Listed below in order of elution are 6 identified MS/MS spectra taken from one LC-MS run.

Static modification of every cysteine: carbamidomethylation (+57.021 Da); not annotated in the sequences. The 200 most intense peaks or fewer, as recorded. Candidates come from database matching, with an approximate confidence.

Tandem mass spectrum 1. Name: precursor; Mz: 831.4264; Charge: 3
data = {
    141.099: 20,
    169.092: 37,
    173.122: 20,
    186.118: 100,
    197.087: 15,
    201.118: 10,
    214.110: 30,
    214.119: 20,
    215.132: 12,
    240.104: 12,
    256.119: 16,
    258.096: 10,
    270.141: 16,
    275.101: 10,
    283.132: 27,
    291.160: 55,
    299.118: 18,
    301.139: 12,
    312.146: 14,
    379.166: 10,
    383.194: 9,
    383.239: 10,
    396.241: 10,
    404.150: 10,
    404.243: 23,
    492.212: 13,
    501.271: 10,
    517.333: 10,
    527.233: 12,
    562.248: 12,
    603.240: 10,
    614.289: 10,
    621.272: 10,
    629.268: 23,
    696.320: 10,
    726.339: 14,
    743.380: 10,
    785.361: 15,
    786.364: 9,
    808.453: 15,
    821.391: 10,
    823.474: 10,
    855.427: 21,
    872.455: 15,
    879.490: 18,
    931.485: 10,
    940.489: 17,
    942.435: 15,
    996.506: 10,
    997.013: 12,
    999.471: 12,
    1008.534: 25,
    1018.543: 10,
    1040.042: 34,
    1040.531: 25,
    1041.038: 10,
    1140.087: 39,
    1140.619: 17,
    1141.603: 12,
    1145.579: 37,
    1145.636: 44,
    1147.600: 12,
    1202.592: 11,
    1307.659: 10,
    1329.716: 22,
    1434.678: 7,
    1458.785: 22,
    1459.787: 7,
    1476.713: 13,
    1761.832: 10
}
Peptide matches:
1. NVSLSIEQYEKIHEAYQILSK (90%)
Modifications: none | Chemical formula: C112H178N28O36 | Calculated monoisotopic mass: 2491.2959 Da | Observed mass: 2491.257 Da
Peaks accounted for: y11 (1329.716) | y12 (1458.785) | y16(2+) (996.506) | y17(2+) (1040.042) | y19(2+) (1140.087) | b2 (214.119) | b3 (301.139) | b5 (501.271) | b7 (743.380) | y15-NH3(2+) (931.485) | b2-NH3 (197.087) | b3-H2O (283.132) | b7-NH3 (726.339) | b10-H2O (1145.579) | a2 (186.118) | y16(2+) 13C (997.013) | y17(2+) 13C (1040.531) | y17(2+) 13C2 (1041.038) | y12 13C (1459.787)

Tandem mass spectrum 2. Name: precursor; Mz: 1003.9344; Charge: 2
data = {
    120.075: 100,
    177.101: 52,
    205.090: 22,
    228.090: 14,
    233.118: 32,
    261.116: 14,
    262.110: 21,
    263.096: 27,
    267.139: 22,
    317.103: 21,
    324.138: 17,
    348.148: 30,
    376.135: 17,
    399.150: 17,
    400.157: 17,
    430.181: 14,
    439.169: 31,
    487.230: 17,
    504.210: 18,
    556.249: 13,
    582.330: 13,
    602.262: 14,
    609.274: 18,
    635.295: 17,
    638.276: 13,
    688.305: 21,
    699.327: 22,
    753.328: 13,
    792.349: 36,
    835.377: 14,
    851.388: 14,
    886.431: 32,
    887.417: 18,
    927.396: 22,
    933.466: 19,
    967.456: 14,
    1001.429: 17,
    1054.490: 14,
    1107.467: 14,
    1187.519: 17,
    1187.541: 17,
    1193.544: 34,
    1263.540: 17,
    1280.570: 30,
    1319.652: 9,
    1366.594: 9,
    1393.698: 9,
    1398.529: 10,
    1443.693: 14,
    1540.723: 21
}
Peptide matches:
1. GFFDPYSSSLNHWDSTF (90%)
Modifications: none | Chemical formula: C94H119N21O29 | Calculated monoisotopic mass: 2005.8483 Da | Observed mass: 2005.854 Da
Peaks accounted for: y2 (267.139) | y6 (792.349) | y10 (1193.544) | y11 (1280.570) | y12 (1443.693) | y13 (1540.723) | y11-NH3 (1263.540) | a2 (177.101) | SSS internal (262.110)

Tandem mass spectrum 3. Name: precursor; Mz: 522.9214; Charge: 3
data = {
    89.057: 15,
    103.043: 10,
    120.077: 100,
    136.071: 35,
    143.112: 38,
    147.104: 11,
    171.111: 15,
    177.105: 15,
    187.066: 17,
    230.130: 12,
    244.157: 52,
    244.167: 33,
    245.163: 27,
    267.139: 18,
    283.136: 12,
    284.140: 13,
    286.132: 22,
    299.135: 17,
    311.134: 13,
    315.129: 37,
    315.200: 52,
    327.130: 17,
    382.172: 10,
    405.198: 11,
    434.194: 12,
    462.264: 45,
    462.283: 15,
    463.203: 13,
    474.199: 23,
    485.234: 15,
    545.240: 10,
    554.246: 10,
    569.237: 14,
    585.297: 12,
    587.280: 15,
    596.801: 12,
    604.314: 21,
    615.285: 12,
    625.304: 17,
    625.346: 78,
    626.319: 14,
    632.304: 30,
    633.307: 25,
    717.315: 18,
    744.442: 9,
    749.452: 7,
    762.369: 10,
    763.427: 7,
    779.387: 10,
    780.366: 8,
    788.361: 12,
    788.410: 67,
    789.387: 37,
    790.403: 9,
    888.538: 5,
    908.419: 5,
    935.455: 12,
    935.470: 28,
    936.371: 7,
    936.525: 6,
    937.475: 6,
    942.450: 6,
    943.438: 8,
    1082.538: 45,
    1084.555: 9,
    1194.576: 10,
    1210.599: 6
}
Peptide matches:
1. GLDAQFFYYFAPK (99%)
Modifications: none | Chemical formula: C79H103N15O19 | Calculated monoisotopic mass: 1565.7555 Da | Observed mass: 1565.742 Da
Peaks accounted for: y2 (244.167) | y3 (315.200) | y4 (462.264) | y5 (625.346) | y6 (788.410) | y7 (935.470) | y8 (1082.538) | y9 (1210.599) | b2 (171.111) | b3 (286.132) | b5 (485.234) | b6 (632.304) | b7 (779.387) | b8 (942.450) | b6-NH3 (615.285) | b7-NH3 (762.369) | a6 (604.314) | DAQ internal (315.129) | YFA internal (382.172) | FYY internal (474.199) | YYFA internal (545.240) | b6 13C (633.307)

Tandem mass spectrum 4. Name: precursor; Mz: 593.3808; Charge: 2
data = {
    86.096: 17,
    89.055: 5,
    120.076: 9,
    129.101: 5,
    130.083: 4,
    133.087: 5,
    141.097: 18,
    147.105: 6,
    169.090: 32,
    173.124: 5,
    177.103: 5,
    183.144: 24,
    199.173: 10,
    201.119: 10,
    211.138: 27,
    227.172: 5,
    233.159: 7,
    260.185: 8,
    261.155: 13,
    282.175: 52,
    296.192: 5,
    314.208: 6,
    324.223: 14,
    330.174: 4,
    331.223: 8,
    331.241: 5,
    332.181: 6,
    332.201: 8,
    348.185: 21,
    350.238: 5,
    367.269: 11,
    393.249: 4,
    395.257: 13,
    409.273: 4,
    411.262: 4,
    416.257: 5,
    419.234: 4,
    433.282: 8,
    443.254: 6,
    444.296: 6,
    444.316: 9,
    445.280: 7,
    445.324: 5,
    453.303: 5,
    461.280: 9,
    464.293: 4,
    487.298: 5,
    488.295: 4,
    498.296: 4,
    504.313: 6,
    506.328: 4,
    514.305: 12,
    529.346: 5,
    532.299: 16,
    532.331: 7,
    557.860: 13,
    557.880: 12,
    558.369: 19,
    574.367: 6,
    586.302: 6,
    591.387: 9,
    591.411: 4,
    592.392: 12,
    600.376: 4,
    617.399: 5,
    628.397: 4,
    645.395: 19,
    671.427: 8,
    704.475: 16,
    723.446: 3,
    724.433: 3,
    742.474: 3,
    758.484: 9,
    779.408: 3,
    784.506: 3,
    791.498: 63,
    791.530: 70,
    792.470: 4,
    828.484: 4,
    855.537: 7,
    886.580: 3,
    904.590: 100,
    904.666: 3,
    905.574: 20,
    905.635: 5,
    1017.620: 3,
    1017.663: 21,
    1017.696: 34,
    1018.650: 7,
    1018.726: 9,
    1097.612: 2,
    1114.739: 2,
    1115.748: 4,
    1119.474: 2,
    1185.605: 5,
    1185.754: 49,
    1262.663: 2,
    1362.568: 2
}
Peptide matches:
1. APLISLFIALK (99%)
Modifications: none | Chemical formula: C59H100N12O13 | Calculated monoisotopic mass: 1184.7533 Da | Observed mass: 1184.747 Da
Peaks accounted for: y3 (331.241) | y4 (444.316) | y5 (591.387) | y5(2+) (296.192) | y6 (704.475) | y7 (791.498) | y8 (904.590) | y9 (1017.663) | y10 (1114.739) | y10(2+) (557.860) | b3 (282.175) | b4 (395.257) | b7 (742.474) | b8 (855.537) | y1-H2O (129.101) | y1-NH3 (130.083) | y3-NH3 (314.208) | y5-NH3 (574.367) | y8-H2O (886.580) | y8-NH3(2+) (444.296) | b5-H2O (464.293) | b7-H2O (724.433) | a2 (141.097) | a4 (367.269) | p (1185.754) | PLI internal (324.223) | FIA internal (332.201) | SLF internal (348.185) | PLIS internal (411.262) | LFIA internal (445.280) | ISLF internal (461.280) | imm(L/I) (86.096) | y4 13C (445.324) | y9 13C (1018.650)

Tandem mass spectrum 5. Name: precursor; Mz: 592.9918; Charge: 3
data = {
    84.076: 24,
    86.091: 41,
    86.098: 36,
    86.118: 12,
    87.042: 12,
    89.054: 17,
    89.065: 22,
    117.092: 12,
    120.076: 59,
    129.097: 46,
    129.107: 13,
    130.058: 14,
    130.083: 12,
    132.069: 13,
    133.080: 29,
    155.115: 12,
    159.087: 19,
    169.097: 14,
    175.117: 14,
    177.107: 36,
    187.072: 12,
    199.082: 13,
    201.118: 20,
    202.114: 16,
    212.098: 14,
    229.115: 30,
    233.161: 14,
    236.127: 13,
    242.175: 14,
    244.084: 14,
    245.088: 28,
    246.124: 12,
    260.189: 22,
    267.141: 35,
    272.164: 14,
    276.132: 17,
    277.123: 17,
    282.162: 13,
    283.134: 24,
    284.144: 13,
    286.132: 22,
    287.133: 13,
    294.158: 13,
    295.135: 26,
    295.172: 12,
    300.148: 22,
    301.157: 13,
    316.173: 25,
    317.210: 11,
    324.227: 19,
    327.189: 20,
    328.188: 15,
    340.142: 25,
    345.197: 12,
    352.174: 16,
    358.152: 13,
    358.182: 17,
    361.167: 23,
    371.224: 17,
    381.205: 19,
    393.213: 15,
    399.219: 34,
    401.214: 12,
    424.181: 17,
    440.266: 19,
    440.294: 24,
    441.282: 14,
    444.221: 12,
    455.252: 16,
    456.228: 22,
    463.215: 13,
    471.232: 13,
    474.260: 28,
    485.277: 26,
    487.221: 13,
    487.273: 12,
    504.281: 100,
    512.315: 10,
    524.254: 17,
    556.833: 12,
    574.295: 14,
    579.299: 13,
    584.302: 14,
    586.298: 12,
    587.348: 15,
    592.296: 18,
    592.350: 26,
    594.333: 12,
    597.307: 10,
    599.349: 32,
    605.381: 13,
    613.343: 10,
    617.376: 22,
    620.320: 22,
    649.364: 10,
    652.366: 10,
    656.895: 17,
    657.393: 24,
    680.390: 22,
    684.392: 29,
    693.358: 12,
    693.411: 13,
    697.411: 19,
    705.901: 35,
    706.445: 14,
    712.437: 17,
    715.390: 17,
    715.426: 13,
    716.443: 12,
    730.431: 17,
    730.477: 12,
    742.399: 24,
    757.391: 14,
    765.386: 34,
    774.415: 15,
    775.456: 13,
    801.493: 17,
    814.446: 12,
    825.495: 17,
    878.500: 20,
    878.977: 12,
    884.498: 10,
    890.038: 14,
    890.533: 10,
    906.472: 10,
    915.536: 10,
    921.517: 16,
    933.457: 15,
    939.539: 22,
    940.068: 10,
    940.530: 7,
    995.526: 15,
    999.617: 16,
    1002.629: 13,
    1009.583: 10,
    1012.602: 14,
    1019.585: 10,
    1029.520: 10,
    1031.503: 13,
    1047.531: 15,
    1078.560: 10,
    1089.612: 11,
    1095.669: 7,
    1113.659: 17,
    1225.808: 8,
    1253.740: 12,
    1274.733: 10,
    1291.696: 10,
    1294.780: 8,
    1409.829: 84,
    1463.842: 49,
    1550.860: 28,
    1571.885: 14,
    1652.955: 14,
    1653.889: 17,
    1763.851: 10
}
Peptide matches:
1. FFELDIPNALIPM(+15.99)IK (99%)
Modifications: oxidation on M13 | Chemical formula: C85H133N17O22S | Calculated monoisotopic mass: 1775.9532 Da | Observed mass: 1775.954 Da
Peaks accounted for: y2 (260.189) | y4 (504.281) | y5 (617.376) | y6 (730.431) | y7 (801.493) | y8 (915.536) | y9 (1012.602) | b2 (295.135) | b3 (424.181) | b6 (765.386) | b9 (1047.531) | y1-NH3 (130.083) | y4-NH3 (487.273) | y9-NH3 (995.526) | b2-H2O (277.123) | b9-H2O (1029.520) | a1 (120.076) | a2 (267.141) | LIP internal (324.227) | IPM(+15.99) internal (358.182) | imm(L/I) (86.098)

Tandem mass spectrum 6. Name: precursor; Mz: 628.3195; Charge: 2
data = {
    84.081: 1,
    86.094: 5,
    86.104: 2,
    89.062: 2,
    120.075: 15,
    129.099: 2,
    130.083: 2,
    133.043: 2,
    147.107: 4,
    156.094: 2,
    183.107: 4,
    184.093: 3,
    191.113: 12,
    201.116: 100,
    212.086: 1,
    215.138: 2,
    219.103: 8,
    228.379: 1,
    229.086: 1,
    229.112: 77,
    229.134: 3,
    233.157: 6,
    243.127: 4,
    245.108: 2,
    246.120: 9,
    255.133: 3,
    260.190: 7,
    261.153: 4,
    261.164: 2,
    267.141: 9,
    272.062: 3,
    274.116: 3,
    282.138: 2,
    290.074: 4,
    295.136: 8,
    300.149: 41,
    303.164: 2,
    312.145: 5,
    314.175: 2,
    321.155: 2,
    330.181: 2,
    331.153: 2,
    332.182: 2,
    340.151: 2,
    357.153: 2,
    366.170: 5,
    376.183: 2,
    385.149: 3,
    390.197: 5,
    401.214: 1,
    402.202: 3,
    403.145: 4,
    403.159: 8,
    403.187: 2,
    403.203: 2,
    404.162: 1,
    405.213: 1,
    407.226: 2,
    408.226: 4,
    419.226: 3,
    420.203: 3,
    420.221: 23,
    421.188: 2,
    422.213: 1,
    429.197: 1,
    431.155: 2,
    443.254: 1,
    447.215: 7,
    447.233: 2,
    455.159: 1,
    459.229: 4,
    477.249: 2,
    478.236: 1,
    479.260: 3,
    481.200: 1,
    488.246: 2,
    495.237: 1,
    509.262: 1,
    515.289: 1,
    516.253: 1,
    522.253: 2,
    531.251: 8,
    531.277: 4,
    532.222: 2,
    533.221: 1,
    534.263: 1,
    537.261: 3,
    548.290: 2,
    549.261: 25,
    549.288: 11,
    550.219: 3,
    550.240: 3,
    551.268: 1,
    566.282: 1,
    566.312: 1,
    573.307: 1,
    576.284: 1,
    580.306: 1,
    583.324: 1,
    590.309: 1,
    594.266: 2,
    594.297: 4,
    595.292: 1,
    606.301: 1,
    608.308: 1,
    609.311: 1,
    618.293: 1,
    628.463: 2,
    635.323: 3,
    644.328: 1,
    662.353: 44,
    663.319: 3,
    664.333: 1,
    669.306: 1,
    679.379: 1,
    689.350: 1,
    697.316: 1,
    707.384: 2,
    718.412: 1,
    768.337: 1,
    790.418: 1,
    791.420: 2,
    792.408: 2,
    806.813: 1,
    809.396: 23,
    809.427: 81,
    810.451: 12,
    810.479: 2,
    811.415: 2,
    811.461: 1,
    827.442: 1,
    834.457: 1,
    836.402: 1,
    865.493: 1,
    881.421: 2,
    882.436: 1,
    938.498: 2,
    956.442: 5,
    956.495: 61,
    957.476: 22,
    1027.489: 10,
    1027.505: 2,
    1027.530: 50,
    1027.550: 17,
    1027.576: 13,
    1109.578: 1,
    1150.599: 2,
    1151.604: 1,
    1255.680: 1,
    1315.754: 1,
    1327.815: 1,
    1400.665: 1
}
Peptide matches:
1. DLAFFLECLK (99%)
Modifications: only the fixed ones | Chemical formula: C59H90N12O16S | Calculated monoisotopic mass: 1254.6318 Da | Observed mass: 1254.624 Da
Peaks accounted for: y1 (147.107) | y2 (260.190) | y3 (420.221) | y4 (549.261) | y5 (662.353) | y6 (809.427) | y6(2+) (405.213) | y7 (956.495) | y8 (1027.530) | b2 (229.112) | b3 (300.149) | b4 (447.215) | b5 (594.297) | b6 (707.384) | b7 (836.402) | y1-H2O (129.099) | y1-NH3 (130.083) | y3-NH3 (403.187) | y4-H2O (531.251) | y4-NH3 (532.222) | y5-H2O (644.328) | y6-H2O (791.420) | y6-NH3 (792.408) | y7-H2O (938.498) | b3-H2O (282.138) | b4-H2O (429.197) | b5-H2O (576.284) | b6-H2O (689.350) | a2 (201.116) | a4 (419.226) | a6 (679.379) | CL internal (274.116) | EC internal (290.074) | LEC-H2O internal (385.149) | FLE internal (390.197) | LEC internal (403.159) | FFL internal (408.226) | LAFF internal (479.260) | LECL internal (516.253) | FFLE internal (537.261) | imm(K-NH3) (84.081) | imm(L/I) (86.094) | imm(C(cam)) (133.043) | LEC internal 13C (404.162) | y4-NH3 13C (533.221) | b5 13C (595.292)

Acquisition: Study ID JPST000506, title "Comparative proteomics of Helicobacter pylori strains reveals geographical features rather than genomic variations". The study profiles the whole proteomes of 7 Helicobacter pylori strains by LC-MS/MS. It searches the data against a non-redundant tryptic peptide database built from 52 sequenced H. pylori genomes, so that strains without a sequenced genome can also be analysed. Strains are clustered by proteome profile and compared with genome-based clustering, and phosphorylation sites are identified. Experimental condition: organism: Helicobacter pylori. Digested with trypsin.